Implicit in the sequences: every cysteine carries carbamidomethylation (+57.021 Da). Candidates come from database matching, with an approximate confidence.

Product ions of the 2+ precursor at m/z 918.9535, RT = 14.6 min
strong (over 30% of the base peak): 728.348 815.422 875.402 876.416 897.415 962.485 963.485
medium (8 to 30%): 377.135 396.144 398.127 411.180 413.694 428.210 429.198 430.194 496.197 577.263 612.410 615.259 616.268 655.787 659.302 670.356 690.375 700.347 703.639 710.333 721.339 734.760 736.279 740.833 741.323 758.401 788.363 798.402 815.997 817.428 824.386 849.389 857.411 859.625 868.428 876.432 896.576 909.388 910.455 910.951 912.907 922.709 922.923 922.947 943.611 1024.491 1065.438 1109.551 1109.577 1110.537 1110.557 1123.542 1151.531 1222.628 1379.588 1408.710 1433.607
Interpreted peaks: b4-H2O = 411.180; b4 = 429.198; b6 = 615.259; a7 = 700.347; b7-H2O = 710.333; b7 = 728.348; y7 = 758.401; y8-NH3 = 798.402; y8 = 815.422; b8-H2O = 857.411; y16(2+) = 868.428; b8 = 875.402; parent-NH3(2+) = 910.455; parent-NH3(2+) M+1 = 910.951; y9 = 962.485; y9 M+1 = 963.485; y10 = 1109.551; y10 M+1 = 1110.557; y11 = 1222.628; b13 = 1379.588; y13 = 1408.710
Proposed peptide: TPTEADIFFGADNTIPK
Assignment confidence: 99%
Monoisotopic mass: 1835.8941 Da; Bond coverage: 8 of 16; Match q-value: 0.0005; Protein: Calcium-binding and spermatid-specific protein 1 (Cabs1, Q8C633); Precursor neutral mass: 1835.892 Da

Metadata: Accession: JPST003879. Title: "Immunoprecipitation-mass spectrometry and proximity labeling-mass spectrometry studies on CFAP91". The sample material stems from Mus musculus. The study asks which proteins interact with or lie close to the radial spoke 3 protein CFAP91 in mouse testis and sperm. Testis lysates from wild-type mice and from Cfap91 knockout mice rescued with a CFAP91-BioID2-3xFLAG transgene were immunoprecipitated with anti-FLAG. Sperm from the same genotypes were biotin-labelled and streptavidin pull-downs were analysed by LC-MS/MS. Sample details: method: nanoLC-MS/MS, timsTOF Pro. Proteins were proteolysed with trypsin.